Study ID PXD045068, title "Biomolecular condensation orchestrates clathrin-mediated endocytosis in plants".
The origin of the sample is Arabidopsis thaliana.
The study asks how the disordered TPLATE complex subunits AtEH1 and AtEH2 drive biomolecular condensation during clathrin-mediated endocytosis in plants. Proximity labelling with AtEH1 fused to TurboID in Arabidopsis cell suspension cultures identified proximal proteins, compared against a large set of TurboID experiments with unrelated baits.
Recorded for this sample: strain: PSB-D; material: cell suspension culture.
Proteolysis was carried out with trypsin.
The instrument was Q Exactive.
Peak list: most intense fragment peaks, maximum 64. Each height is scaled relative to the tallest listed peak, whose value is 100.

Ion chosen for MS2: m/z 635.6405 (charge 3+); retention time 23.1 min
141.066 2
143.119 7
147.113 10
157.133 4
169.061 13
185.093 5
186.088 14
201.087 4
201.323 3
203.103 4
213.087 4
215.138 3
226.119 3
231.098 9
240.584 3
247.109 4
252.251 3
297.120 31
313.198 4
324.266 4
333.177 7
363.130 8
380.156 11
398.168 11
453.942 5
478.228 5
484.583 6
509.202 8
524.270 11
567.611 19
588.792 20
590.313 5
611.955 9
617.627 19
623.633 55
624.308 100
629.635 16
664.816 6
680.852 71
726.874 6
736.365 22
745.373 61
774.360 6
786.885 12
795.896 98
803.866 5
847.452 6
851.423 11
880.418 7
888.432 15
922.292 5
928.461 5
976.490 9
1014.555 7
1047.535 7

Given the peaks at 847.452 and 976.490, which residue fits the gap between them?
For a gap of 129.038, the match is glutamate (E), with residue mass 129.043.

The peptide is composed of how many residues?
17 residues in total.

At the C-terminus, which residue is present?
Residue: lysine (K).

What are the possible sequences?
1. EGQTEIAEAEKEKEGEK (prob. 0.99)

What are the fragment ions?
y1 +K (147.11) | y3 +GE (333.18) | y5 +KE (590.31) | y7 +KE (847.45) | y8 +E (976.49) | y9 +A (1047.54) | y9(2+) (524.27) | y10(2+) +E (588.79) | y11(2+) +A (624.31) | y12(2+) +I (680.85) | y13(2+) +E (745.37) | y14(2+) +T (795.90) | y16(2+) +GQ (888.43) | y13-18(2+) (736.37) | y15-17(2+) (851.42) | b2-18 (169.06) | b3-18 (297.12) | b4-18 (398.17) | parent-18(3+) (629.64) | int GQ (186.09) | int AE (201.09) | int TE-28 (203.10) | int TE-18 (213.09) | int TE (231.10)

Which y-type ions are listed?
y1, y3, y5, y7, y8, y9, y10, y11, y12, y13, y14 and y16.

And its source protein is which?
Methyl-CpG-binding domain-containing protein 10 (MBD10, Q9XI36), residues 181 to 197 (not unique: other genes encoding it, 3).

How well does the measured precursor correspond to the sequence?
m/z (calc) = 635.6410; error = -0.7 ppm.

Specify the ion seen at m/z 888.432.
The identity of the m/z 888.432 peak is y16(2+): the last 16 residues (GQTEIAEAEKEKEGEK), charge 2+.